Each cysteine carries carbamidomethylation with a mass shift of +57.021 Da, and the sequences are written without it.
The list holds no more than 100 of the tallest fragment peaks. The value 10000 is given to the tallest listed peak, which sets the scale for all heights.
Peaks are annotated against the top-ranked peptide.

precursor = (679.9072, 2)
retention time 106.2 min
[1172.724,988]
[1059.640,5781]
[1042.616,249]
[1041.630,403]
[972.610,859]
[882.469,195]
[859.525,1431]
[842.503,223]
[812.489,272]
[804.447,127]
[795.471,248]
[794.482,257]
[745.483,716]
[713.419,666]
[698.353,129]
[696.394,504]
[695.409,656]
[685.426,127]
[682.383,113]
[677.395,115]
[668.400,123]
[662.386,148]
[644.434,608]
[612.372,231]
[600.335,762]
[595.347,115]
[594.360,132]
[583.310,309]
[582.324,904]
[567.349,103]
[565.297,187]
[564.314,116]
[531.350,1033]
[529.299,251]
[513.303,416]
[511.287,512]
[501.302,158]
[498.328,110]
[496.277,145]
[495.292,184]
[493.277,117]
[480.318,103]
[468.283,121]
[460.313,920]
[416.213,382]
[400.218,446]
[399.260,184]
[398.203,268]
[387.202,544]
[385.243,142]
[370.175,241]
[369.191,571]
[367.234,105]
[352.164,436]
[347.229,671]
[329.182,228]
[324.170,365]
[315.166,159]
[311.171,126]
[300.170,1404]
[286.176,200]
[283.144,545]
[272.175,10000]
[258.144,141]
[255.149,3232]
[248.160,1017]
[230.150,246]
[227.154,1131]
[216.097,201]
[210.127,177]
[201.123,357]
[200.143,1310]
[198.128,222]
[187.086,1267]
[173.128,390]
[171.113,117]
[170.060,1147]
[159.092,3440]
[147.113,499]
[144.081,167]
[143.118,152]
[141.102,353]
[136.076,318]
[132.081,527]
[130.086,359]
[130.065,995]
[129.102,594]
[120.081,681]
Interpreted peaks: y1 147.113 | y2 248.160 | y3 347.229 | y4 460.313 | y5 531.350 | y6 644.434 | y7 745.483 | y8 859.525 | y9 972.610 | y10 1059.640 | y11 1172.724 | b2 300.170 | b3 387.202 | y1-H2O 129.102 | y1-NH3 130.086 | y2-H2O 230.150 | y8-NH3 842.503 | y10-H2O 1041.630 | y10-NH3 1042.616 | b3-H2O 369.191 | b6-NH3 698.353 | b8-NH3 882.469 | a2 272.175 | internal-IS-CO 173.128 | internal-IS 201.123 | internal-NT 216.097 | internal-TLA 286.176 | internal-LNT-H2O 311.171 | internal-SLN 315.166 | internal-LNT 329.182 | internal-ALVT 385.243 | internal-TLAL 399.260 | internal-NTLA 400.218 | internal-SLNT 416.213 | Imm-W 159.092
Peptide: WISLNTLALVTK, probability 99%
Modified residues: none
Error: +2.1 ppm
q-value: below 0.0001
Organism: Trichoplusia ni
Measured neutral mass: 1357.800 Da
Order taken from the database: none

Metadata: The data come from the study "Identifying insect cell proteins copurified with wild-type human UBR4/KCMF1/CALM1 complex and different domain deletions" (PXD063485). The sample was prepared from Trichoplusia ni. Experimental condition: strain: High Five cells; material: purified recombinant human UBR4/KCMF1/CALM1 complex with copurified insect proteins; extract: HisTrap affinity and size-exclusion purification. The digesting enzyme was trypsin. Instrument: Orbitrap Exploris 480; fragmentation: HCD.